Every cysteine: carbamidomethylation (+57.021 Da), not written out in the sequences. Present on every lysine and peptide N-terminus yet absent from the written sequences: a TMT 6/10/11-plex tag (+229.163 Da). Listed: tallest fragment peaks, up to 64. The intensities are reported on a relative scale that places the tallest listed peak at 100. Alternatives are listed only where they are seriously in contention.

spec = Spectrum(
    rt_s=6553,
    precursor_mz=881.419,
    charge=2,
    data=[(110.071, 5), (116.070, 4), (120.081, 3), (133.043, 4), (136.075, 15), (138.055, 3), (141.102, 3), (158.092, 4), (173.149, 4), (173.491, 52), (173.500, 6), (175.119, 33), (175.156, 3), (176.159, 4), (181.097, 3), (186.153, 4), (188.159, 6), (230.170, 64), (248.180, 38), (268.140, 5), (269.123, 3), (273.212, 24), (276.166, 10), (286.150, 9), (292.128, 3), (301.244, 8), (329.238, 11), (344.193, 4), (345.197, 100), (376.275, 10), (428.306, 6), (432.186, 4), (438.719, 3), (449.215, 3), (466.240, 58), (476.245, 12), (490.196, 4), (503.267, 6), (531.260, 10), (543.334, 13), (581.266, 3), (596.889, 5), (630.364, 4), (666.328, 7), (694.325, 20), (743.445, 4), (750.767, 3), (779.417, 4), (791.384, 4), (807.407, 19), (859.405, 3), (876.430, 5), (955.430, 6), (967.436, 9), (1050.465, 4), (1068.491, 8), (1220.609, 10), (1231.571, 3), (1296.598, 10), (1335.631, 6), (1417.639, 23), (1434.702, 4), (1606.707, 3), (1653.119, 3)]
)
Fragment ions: {"C(cam) immonium": 133.043, "Y immonium": 136.075, "y1-17": 158.092, "y1": 175.119, "cleaved tag": 230.170, "y2-17": 286.150, "internal YQ": 292.128, "b1": 345.197, "y3-17": 449.215, "y3": 466.240, "internal CTLD": 490.196, "a3": 503.267, "b3": 531.260, "y4": 581.266, "a4": 666.328, "b4": 694.325, "a5": 779.417, "b5": 807.407, "y7": 955.430, "b6": 967.436, "b7-18": 1050.465, "b7": 1068.491, "y9": 1231.571, "b9": 1296.598, "y11": 1417.639}
What it could be: {"N(+0.98)GEYLCTLDYQR": "99%"}
Modified residues: deamidation on N1 | Molecular formula: C73[13C]4H117N18[15N]O26S | Theoretical neutral mass: 1760.8242 Da | Intensity explained: 59% | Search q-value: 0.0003 | Precursor neutral mass: 1760.823 Da

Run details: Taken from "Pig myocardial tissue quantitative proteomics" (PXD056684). Species sampled: Sus scrofa domesticus. Sample details: strain: Large White; material: myocardial tissue. Proteins were proteolysed with trypsin. Mass spectrometer Orbitrap Fusion, fragmentation HCD.